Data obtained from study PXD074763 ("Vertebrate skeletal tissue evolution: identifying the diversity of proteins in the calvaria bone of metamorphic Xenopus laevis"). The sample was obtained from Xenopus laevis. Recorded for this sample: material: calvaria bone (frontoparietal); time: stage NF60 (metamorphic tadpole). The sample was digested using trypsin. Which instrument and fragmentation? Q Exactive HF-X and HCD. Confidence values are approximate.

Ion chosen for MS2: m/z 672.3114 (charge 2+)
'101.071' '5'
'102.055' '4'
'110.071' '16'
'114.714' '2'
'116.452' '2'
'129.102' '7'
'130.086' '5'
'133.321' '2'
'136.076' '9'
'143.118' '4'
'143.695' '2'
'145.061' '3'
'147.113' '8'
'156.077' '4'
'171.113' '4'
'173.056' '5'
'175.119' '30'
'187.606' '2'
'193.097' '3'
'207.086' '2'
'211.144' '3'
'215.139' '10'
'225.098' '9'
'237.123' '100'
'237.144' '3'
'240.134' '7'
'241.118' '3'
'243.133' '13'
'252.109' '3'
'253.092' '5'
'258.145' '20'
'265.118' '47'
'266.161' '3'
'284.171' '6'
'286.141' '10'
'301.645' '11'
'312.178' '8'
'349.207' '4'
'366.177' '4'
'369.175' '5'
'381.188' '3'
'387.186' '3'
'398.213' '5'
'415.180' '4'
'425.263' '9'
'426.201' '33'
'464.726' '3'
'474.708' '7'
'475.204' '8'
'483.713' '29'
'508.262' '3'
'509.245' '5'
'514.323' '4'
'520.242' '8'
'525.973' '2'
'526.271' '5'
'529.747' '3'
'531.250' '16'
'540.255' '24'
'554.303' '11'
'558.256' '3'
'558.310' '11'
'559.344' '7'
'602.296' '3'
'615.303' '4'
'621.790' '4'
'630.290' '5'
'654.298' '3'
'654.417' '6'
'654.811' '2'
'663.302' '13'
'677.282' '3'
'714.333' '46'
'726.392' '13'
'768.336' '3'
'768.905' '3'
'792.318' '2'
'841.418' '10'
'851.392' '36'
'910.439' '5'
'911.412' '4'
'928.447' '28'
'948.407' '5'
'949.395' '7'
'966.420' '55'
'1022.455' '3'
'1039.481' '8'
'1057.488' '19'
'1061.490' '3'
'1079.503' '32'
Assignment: TYLN[+0.9840]HC[+57.0215]ELHR
Estimated probability: 99%
Mods: deamidation on N4 and carbamidomethylation on C6
Calculated monoisotopic mass: 1342.6088 Da
Precursor error: -0.4 ppm
Intensity explained: 65%
Backbone bonds with an ion: 9 of 9
Precursor neutral mass: 1342.608 Da
What each peak is:
102.06 → Imm-E
110.07 → Imm-H
136.08 → Imm-Y
175.12 → y1
215.14 → EL-CO internal
225.10 → N[+0.9840]H-CO internal
237.12 → a2
243.13 → EL internal
253.09 → N[+0.9840]H internal
265.12 → b2
312.18 → y2
366.18 → LN[+0.9840]H internal
425.26 → y3
426.20 → y6^2
474.71 → y7-H2O^2
475.20 → y7-NH3^2
483.71 → y7^2
531.25 → y8-H2O^2
540.26 → y8^2
554.30 → y4
602.30 → a5
621.79 → y9^2
630.29 → b5
663.30 → precursor-H2O^2
714.33 → y5
851.39 → y6
948.41 → y7-H2O
949.40 → y7-NH3
966.42 → y7
1061.49 → y8-H2O
1079.50 → y8